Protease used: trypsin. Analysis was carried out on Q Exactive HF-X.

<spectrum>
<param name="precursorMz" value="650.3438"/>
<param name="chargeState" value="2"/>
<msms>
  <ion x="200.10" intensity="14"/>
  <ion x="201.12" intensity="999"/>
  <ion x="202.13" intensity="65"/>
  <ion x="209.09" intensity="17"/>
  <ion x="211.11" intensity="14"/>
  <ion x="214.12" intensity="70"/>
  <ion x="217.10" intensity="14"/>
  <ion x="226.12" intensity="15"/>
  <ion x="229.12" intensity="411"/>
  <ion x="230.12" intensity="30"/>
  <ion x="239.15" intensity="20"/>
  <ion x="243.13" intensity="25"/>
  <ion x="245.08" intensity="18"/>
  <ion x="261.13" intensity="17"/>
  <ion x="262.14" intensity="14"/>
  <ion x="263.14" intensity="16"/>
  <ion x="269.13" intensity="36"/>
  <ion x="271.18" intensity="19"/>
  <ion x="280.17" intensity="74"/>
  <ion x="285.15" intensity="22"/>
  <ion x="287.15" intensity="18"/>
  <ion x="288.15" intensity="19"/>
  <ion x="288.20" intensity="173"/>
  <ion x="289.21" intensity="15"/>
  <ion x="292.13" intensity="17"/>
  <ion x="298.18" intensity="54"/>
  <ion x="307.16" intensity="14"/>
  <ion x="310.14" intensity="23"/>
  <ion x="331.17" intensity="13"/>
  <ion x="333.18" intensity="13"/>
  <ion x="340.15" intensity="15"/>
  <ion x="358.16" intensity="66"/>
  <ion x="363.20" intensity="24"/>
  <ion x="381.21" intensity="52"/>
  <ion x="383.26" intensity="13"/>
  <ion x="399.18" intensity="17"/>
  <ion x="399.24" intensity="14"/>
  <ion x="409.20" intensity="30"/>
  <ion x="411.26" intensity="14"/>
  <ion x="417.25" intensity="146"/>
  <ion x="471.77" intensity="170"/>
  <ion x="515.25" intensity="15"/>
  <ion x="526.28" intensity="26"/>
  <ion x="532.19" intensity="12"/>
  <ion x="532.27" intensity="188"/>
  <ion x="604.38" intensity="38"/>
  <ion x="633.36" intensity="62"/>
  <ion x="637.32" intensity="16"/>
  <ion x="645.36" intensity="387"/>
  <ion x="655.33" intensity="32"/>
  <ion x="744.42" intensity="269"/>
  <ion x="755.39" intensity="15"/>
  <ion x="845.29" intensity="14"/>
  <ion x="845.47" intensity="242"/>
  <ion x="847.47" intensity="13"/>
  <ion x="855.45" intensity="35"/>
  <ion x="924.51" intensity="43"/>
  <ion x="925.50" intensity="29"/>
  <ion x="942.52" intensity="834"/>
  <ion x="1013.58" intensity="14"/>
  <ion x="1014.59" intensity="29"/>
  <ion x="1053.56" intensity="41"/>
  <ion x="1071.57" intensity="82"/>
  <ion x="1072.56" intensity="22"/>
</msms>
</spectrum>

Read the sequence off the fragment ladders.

The precursor m/z of 650.3438 at charge 2+ translates to a neutral mass of 1298.673 Da.

The y series goes from the C-terminus, and its starting value is water plus a proton (19.018):
y2 288.20: +269.18 = tentatively L/I + R, order unknown
y3 417.25: +129.05 = E
y4 532.27: +115.02 = D
y5 645.36: +113.09 = L/I
y6 744.42: +99.06 = V
y7 845.47: +101.05 = T
y8 942.52: +97.05 = P
y9 1071.57: +129.05 = E
From the final y ion to the full peptide (MH+): 228.11 = tentatively D + L/I, or E + V, or M + P, order unknown

From the N-terminus, the b series, with one proton (1.007) as its origin:
b2 229.12: +228.11 = tentatively D + L/I, or E + V, or M + P, order unknown
b3 358.16: +129.04 = E
b ion 655.33: +297.17 = a stretch of undetermined residues

Putting the steps together: [228.11]EPTVLDE[269.18]. This is not a full sequence. L = Leu or Ile.

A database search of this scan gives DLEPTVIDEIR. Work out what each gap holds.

DL accounts for the 228.11 gap (calc. 228.111).
IR accounts for the 269.18 gap (calc. 269.185).
The whole peptide comes to 1298.672 Da, against 1298.673 measured.

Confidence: near certain, 99%
Assigned peaks: {"201.12": "a2", "211.11": "b2-H2O", "229.12": "b2", "271.18": "y2-NH3", "288.20": "y2", "340.15": "b3-H2O", "358.16": "b3", "399.24": "y3-H2O", "411.26": "int PTVI", "417.25": "y3", "471.77": "y8++", "515.25": "y4-NH3", "532.27": "y4", "637.32": "b6-H2O", "645.36": "y5", "655.33": "b6", "744.42": "y6", "845.47": "y7", "924.51": "y8-H2O", "925.50": "y8-NH3", "942.52": "y8", "1053.56": "y9-H2O", "1071.57": "y9"}